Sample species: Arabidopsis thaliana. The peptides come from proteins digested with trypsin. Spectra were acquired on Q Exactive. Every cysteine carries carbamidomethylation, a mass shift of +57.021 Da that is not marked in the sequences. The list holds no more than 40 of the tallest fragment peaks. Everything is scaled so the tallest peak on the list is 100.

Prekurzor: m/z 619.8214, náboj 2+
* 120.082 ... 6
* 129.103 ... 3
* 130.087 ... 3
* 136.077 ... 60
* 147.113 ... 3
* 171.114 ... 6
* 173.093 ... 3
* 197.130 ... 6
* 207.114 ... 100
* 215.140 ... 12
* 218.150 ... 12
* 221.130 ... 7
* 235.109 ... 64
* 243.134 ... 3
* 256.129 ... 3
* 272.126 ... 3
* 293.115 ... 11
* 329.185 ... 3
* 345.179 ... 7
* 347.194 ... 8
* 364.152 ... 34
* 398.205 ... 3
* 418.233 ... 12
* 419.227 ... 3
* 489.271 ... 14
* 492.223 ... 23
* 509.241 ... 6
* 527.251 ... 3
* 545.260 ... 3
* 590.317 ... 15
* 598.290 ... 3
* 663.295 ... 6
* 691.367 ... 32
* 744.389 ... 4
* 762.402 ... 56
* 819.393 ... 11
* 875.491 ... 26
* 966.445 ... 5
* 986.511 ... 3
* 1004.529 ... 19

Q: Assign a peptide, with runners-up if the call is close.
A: AYEIATTAAEAK (prob. 99%)

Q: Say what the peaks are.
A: 147.11 = y1 +K; 218.15 = y2 +A; 347.19 = y3 +E; 418.23 = y4 +A; 489.27 = y5 +A; 590.32 = y6 +T; 691.37 = y7 +T; 762.40 = y8 +A; 875.49 = y9 +I; 1004.53 = y10 +E; 235.11 = b2 +AY; 364.15 = b3 +E; 129.10 = y1-H2O; 130.09 = y1-NH3; 329.19 = y3-H2O; 744.39 = y8-H2O; 986.51 = y10-H2O; 207.11 = a2; 173.09 = internal-AT; 215.14 = internal-EI-CO; 243.13 = internal-EI; 272.13 = internal-AAE; 293.12 = internal-YE; 345.18 = internal-ATTA; 136.08 = Y immonium

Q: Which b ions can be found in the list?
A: b2 and b3.

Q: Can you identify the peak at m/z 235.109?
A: You are looking at b2 at m/z 235.109, which corresponds to the first 2 residues (AY), charge 1+.

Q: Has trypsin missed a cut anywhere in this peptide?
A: Count: 0.

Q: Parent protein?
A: 14-3-3-like protein GF14 mu (GRF9, Q96299), residues 154 to 165; the same sequence is also encoded elsewhere (other genes: 1).